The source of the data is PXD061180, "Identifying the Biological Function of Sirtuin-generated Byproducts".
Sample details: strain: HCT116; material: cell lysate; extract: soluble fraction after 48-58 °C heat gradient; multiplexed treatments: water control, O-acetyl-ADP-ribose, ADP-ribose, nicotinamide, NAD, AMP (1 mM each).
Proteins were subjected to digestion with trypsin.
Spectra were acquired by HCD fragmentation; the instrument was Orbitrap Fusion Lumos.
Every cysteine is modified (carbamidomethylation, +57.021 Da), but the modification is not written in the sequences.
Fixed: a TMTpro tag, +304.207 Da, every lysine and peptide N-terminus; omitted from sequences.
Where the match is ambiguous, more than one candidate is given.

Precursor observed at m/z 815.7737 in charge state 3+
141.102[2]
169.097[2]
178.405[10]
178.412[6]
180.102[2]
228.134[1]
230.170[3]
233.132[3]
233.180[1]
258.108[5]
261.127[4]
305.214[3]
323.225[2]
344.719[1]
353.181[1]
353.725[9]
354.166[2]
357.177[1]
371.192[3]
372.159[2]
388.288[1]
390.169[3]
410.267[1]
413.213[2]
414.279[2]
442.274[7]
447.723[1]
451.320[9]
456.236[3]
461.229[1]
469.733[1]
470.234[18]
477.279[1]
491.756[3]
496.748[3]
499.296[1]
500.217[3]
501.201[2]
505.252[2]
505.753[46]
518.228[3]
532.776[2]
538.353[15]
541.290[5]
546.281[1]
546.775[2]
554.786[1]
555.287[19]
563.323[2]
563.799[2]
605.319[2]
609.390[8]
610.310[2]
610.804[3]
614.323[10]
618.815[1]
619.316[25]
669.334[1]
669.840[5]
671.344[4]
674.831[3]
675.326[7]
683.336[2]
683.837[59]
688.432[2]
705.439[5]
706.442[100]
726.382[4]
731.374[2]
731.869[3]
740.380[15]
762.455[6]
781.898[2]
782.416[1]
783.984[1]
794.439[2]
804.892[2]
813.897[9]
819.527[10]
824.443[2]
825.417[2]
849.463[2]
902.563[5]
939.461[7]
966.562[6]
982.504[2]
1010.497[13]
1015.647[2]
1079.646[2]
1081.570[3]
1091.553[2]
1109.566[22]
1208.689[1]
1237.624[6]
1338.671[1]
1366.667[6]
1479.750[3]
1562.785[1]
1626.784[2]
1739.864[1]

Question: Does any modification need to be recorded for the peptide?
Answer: Yes, the peptide carries oxidation on M13.

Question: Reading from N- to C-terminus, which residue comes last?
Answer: Lysine (K)

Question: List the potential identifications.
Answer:
* HGDGPGNAVQEIM[+15.9949]IPASK: 0.99

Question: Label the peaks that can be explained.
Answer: int PA-CO (141.102), int PA (169.097), int VQ (228.134), int IM[+15.9949]-CO (233.132), int QE (258.108), int IM[+15.9949] (261.127), cleaved tag (305.214), y(4)-H2O++ (344.719), int QEI-H2O (353.181), y(4)++ (353.725), int VQE (357.177), int QEI (371.192), int EIM[+15.9949]-H2O (372.159), int EIM[+15.9949] (390.169), y(5)++ (410.267), b(6)++ (413.213), a(1) (414.279), b(1) (442.274), y(1) (451.320), b(7)-H2O++ (461.229), b(7)++ (470.234), b(8)-H2O++ (496.748), b(2) (499.296), b(8)++ (505.753), int QEIM[+15.9949] (518.228), y(2) (538.353), b(9)-H2O++ (546.281), b(9)-NH3++ (546.775), b(9)++ (555.287), y(3) (609.390), b(10)-H2O++ (610.310), b(10)-NH3++ (610.804), b(3) (614.323), b(10)++ (619.316), b(4) (671.344), b(11)-H2O++ (674.831), b(11)-NH3++ (675.326), b(11)++ (683.837), y(4)-H2O (688.432), y(4) (706.442), b(12)-H2O++ (731.374), b(12)-NH3++ (731.869), b(12)++ (740.380), p-CH4SO+++ (794.439), b(13)-H2O++ (804.892), b(13)++ (813.897), y(5) (819.527), b(6) (825.417), y(6)-CH4SO (902.563), b(7) (939.461), y(6) (966.562), a(8) (982.504), b(8) (1010.497), y(7)-CH4SO (1015.647), y(7) (1079.646), a(9) (1081.570), b(9)-H2O (1091.553), b(9) (1109.566), y(8) (1208.689), b(10) (1237.624), a(11) (1338.671), b(11) (1366.667), b(12) (1479.750), b(13)-CH4SO (1562.785), b(13) (1626.784), b(14) (1739.864)

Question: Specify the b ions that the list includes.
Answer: b1, b2, b3, b4, b6, b7, b8, b9, b10, b11, b12, b13 and b14.

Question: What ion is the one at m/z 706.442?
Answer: Ion y(4) is the peak at m/z 706.442: the last 4 residues (PASK), charge 1+.

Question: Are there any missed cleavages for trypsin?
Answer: None.

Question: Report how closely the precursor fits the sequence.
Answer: With a calculated m/z of 815.7732, the error comes to +0.6 ppm.